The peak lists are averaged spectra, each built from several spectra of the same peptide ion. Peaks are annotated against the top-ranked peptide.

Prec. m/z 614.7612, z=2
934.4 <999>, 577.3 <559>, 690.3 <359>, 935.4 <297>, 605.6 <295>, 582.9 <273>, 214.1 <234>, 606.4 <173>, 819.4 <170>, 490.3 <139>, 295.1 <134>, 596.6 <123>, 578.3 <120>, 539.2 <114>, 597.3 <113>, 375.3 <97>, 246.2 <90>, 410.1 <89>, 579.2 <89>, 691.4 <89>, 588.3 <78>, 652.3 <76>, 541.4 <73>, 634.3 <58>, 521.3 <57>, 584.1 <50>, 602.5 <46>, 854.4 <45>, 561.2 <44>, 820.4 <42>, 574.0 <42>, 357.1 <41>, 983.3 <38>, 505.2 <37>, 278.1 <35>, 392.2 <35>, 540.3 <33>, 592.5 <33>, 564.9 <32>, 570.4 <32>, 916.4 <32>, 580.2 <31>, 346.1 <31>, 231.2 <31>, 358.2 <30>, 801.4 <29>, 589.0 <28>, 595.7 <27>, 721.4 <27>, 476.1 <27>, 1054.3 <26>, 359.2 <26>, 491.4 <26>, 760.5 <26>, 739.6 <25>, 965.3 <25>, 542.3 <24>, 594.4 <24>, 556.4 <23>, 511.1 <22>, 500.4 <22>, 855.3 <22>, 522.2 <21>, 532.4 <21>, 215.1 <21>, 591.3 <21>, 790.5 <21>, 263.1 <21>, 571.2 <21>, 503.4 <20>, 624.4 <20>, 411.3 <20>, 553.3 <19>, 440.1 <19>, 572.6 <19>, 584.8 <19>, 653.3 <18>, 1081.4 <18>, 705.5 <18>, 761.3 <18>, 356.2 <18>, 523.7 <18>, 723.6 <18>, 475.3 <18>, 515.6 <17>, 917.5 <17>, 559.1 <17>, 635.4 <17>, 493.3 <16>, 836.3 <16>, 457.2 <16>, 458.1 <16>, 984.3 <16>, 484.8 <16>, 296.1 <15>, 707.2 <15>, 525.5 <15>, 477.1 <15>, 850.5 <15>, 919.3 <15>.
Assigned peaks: 246.2 (y2); 375.3 (y3); 490.3 (y4); 577.3 (y5); 690.3 (y6); 819.4 (y7); 934.4 (y8); 295.1 (b2); 410.1 (b3); 539.2 (b4); 652.3 (b5); 854.4 (b7); 983.3 (b8); 801.4 (y7-H2O); 916.4 (y8-H2O); 392.2 (b3-H2O); 634.3 (b5-H2O); 721.4 (b6-H2O); 965.3 (b8-H2O); 605.6 (p-H2O++); 411.3 (b3 isotope); 491.4 (y4 isotope); 540.3 (b4 isotope); 578.3 (y5 isotope); 635.4 (b5-H2O isotope); 653.3 (b5 isotope); 691.4 (y6 isotope); 820.4 (y7 isotope); 855.3 (b7 isotope); 935.4 (y8 isotope); 984.3 (b8 isotope)
Interpretation: FM(+15.99)DELSDEAR
Confidence in the match: 0.99
Close rivals: none found
Modified residues: oxidation on M2; Molecular formula: C50H77N13O21S; Theoretical neutral mass: 1227.5078 Da; Share of listed intensity explained: 61%; Bond coverage: 7 of 9; Taxon: Schizosaccharomyces pombe; Stretches of unproven order: F1-M2, A9-R10

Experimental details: Biological source: Schizosaccharomyces pombe. Ion dissociation was performed by CID. Low-resolution MS/MS; allow 0.5 m/z on fragment masses.